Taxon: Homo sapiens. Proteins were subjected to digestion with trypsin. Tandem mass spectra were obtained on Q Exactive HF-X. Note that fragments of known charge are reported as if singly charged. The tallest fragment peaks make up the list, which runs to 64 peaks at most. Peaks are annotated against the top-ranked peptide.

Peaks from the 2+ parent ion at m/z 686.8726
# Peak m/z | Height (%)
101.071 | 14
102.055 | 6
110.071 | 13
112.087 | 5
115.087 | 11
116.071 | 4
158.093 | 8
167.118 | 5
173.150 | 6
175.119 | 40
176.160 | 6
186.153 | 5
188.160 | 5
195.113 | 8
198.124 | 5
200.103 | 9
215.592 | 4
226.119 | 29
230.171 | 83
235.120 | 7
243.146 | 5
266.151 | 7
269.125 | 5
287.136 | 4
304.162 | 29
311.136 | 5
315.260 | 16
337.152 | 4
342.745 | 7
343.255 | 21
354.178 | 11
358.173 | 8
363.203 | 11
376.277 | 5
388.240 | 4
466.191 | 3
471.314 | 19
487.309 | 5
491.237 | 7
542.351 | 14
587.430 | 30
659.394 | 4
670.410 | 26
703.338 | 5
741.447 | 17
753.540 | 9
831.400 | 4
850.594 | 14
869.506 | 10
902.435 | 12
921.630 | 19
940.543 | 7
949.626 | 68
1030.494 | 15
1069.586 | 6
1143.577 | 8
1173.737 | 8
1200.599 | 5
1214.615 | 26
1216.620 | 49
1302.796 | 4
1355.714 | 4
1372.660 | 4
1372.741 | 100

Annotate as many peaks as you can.
ion	m/z
y1	175.119
y2	304.162
y6	703.338
y7	831.400
y8	902.435
y9	1030.494
b1	343.255
b2	471.314
b3	542.351
b4	670.410
b5	741.447
b6	869.506
b7	940.543
b8	1069.586
y1-NH3	158.093
y2-NH3	287.136
a1	315.260
precursor	1372.741
Q immonium	101.071
E immonium	102.055
R-NH3 immonium	112.087
whole tag	230.171

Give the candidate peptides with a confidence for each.
(+229.16)-LQAQAQAEER
Match confidence: 99%
Close rivals: none

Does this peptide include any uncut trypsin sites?
No missed sites.

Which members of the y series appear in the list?
y1, y2, y6, y7, y8 and y9.

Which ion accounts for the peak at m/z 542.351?
m/z 542.351 represents b3, namely the first 3 residues (LQA), charge 1+.